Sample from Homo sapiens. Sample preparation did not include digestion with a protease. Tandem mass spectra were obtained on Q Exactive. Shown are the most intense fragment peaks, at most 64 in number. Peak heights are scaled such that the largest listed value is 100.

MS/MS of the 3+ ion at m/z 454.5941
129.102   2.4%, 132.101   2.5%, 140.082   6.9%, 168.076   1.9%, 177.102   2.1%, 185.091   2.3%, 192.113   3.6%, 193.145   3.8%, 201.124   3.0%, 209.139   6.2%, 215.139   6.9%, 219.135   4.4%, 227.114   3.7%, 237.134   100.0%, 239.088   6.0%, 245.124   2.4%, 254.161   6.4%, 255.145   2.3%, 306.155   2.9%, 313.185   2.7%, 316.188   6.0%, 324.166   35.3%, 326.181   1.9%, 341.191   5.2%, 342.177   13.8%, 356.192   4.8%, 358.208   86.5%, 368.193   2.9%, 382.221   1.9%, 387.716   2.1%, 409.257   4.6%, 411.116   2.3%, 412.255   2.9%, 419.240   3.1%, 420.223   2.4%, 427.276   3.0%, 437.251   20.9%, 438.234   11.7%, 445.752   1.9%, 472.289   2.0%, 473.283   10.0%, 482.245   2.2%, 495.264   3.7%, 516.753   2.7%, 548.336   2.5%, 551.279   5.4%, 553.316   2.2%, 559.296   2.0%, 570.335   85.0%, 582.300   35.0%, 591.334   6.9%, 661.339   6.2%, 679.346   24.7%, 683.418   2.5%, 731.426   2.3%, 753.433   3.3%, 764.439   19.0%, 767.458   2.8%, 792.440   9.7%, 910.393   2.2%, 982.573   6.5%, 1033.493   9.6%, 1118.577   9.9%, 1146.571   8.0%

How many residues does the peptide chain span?
The peptide has 14 residues.

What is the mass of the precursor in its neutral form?
1360.760 Da [(m/z − 1.00728) × 3].

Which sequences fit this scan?
* SPRSPGPLPGARGL [firm, 99%]

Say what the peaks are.
132.101: y(1)+, 473.283: y(5)+, 570.335: y(6)+, 683.418: y(7)+, 185.091: b(2)+, 341.191: b(3)+, 582.300: b(6)+, 679.346: b(7)+, 792.440: b(8)+, 553.316: y(6)-NH3+, 382.221: y(8)-NH3++, 324.166: b(3)-NH3+, 661.339: b(7)-H2O+, 387.716: b(8)-H2O++, 764.439: a(8)+, 495.264: internal-PRSPG